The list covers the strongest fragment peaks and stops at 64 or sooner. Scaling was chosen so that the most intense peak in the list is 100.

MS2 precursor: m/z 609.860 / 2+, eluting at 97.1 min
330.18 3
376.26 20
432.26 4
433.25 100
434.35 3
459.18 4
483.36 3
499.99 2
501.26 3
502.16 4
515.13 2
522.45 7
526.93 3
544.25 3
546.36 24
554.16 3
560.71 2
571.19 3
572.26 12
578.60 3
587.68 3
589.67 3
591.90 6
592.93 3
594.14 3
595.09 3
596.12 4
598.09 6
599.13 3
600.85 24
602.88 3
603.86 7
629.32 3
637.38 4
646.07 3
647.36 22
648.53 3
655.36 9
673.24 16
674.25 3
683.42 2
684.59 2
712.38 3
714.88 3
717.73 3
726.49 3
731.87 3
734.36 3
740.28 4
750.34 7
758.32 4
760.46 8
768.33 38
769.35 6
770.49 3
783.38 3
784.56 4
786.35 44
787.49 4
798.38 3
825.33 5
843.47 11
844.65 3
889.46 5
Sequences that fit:
1) SELELTLGK[TMT6plex]: high, 99%
PTMs: a TMT 6/10/11-plex tag on K9
Molecular formula: C51[13C]4H96N11[15N]O18
Calculated mass: 1217.7070 Da
Matched intensity: 71%
Backbone bonds with an ion: 6 of 8
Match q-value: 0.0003
Protein: Plectin (PLEC, Q15149)
Protein's organism: Homo sapiens
Neutral mass: 1217.705 Da
Order not shown by the fragments: S1-L3
Fragment annotation:
330.18 → b3
376.26 → y1
433.25 → y2
434.35 → y2 13C
459.18 → b4
546.36 → y3
572.26 → b5
600.85 → prec-H2O(2+)
647.36 → y4
648.53 → y4 13C
655.36 → b6-H2O
673.24 → b6
674.25 → b6 13C
760.46 → y5
768.33 → b7-H2O
769.35 → b7-H2O 13C
786.35 → b7
787.49 → b7 13C
843.47 → b8
844.65 → b8 13C
889.46 → y6

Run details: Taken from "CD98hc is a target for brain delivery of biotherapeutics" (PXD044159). This sample is of Homo sapiens origin. Enzymatic digestion was performed using trypsin. Peptides were fragmented with CID and the spectra were recorded on Orbitrap Fusion. Fragments were measured at unit resolution, so match them within 0.5 m/z.